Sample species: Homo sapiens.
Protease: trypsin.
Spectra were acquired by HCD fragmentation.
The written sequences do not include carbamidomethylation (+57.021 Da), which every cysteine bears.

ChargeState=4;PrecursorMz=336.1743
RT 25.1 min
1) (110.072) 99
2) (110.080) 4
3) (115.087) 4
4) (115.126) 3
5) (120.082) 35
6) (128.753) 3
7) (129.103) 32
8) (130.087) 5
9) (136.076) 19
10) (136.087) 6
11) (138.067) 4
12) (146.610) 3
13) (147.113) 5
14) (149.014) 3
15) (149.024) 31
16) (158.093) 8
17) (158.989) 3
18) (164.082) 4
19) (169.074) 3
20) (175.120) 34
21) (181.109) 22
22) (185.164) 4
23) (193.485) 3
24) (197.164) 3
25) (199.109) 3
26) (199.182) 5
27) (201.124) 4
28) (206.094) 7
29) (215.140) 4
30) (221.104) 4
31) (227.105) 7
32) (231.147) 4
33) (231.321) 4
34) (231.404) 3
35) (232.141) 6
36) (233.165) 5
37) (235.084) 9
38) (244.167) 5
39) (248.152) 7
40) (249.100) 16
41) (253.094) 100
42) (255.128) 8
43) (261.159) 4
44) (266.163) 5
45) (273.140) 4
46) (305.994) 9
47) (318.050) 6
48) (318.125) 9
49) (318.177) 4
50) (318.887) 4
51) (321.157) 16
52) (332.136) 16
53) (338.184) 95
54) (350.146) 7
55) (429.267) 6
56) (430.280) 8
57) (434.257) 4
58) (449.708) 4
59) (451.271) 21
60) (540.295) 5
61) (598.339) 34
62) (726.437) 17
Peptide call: HDPEHKFIYR
Match confidence: 99%
Modifications: none
Precursor mass error: +4.1 ppm
Bonds covered: 7 of 9
Protein: Cyclin-Y-like protein 1 (CCNYL1, Q8N7R7)
Neutral mass: 1340.668 Da
Peak identities:
b2 253.09
immonium H 110.07
y2 338.18
immonium F 120.08
y1 175.12
y4 598.34
y3 451.27
immonium Y 136.08
y5 726.44
y2-NH3 321.16
b3-H2O 332.14
b2-H2O 235.08
y1-NH3 158.09
PE internal 227.11
b3 350.15
HK internal 266.16
FI-CO internal 233.17
FI internal 261.16
PE-CO internal 199.11